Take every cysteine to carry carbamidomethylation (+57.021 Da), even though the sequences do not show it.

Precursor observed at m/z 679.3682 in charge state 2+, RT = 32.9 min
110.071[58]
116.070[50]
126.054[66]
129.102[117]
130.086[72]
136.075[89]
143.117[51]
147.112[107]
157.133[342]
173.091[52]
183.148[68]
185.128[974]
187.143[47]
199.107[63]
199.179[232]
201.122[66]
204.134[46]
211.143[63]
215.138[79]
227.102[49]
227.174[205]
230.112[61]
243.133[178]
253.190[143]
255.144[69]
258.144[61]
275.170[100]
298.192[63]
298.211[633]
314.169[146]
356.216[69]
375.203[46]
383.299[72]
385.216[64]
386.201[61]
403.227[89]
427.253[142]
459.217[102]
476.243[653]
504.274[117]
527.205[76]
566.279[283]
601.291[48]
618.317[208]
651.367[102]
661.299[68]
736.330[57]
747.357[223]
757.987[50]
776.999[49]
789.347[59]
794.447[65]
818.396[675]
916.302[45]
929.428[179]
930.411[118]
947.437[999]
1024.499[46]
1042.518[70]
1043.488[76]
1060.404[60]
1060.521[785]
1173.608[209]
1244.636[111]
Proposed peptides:
1. IAILEAENTQQK [firm]
Modifications: none
Chemical formula: C58H100N16O21
Calculated mass: 1356.7249 Da
Precursor error: -2.2 ppm
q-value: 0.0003
Source protein: Major antigen-like (LOC116302485, A0A6P8ILG1)
Protein positions: 985-996
Precursor neutral mass: 1356.722 Da
Peaks accounted for: y1 (147.112); y2 (275.170); y3 (403.227); y4 (504.274); y5 (618.317); y6 (747.357); y7 (818.396); y8 (947.437); y9 (1060.521); y10 (1173.608); y11 (1244.636); b2 (185.128); b3 (298.211); y1-H2O (129.102); y1-NH3 (130.086); y2-NH3 (258.144); y3-H2O (385.216); y3-NH3 (386.201); y5-NH3 (601.291); y8-H2O (929.428); y8-NH3 (930.411); y9-H2O (1042.518); y9-NH3 (1043.488); a2 (157.133); internal IL-CO (199.179); internal LE-CO (215.138); internal IL (227.174); internal TQ (230.112); internal LE (243.133); internal LEA (314.169); internal ILE (356.216); internal AILE (427.253)

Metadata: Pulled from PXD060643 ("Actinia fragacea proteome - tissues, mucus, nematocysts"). Derived from Actinia fragacea. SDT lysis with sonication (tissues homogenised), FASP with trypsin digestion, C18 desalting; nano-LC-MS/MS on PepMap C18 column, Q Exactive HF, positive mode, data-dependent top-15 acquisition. Experimental condition: extract: SDT buffer protein extract, trypsin digest. The proteins underwent trypsin digestion. The spectra were recorded on Q Exactive HF.